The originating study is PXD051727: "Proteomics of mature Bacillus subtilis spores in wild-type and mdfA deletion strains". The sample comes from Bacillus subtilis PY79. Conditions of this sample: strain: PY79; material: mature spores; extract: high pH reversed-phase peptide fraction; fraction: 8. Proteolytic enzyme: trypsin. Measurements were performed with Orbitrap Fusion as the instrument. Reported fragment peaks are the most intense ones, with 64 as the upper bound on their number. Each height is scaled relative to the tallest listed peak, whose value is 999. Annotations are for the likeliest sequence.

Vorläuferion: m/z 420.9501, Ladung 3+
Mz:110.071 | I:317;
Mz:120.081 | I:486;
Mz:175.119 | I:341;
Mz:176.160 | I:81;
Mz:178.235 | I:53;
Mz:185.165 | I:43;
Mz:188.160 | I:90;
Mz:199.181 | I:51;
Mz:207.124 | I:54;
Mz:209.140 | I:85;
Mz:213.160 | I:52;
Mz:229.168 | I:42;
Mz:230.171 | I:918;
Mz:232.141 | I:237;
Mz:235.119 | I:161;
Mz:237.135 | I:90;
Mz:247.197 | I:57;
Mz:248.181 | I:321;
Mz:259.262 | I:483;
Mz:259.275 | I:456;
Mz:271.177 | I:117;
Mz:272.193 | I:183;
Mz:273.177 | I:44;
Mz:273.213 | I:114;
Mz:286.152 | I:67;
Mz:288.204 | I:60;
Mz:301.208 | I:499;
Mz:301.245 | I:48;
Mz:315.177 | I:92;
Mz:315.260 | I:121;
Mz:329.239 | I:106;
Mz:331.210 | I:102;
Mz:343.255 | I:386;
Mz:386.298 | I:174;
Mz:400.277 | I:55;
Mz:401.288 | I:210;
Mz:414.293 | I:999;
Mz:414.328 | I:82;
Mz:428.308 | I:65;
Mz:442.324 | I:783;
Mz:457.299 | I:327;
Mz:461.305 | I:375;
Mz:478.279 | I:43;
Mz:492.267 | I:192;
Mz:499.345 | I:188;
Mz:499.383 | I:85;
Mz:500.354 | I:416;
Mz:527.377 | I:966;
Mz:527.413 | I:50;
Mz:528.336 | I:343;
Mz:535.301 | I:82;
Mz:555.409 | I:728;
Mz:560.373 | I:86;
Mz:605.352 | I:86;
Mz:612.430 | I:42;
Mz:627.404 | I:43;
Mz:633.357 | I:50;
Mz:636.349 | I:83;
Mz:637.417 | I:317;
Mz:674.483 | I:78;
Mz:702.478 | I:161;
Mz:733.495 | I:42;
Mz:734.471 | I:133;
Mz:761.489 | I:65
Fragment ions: 175.119 is y1 +R, 288.204 is y2 +L, 401.288 is y3 +L, 500.354 is y4 +V, 637.417 is y5 +H, 734.471 is y6 +P, 301.208 is b1 +[TMT6plex]-A, 414.293 is b2 +L, 527.377 is b3 +L, 761.489 is b5 +PH, 271.177 is y2-NH3, 273.213 is a1, 386.298 is a2, 499.383 is a3, 733.495 is a5, 110.071 is imm(H), 230.171 is tag ion
Likeliest peptide: [TMT6plex]-ALLPHVLLR
Confidence in the match: firm
PTMs: a TMT 6/10/11-plex tag on the N-terminus; Error: +0.3 ppm; Species: Bacillus subtilis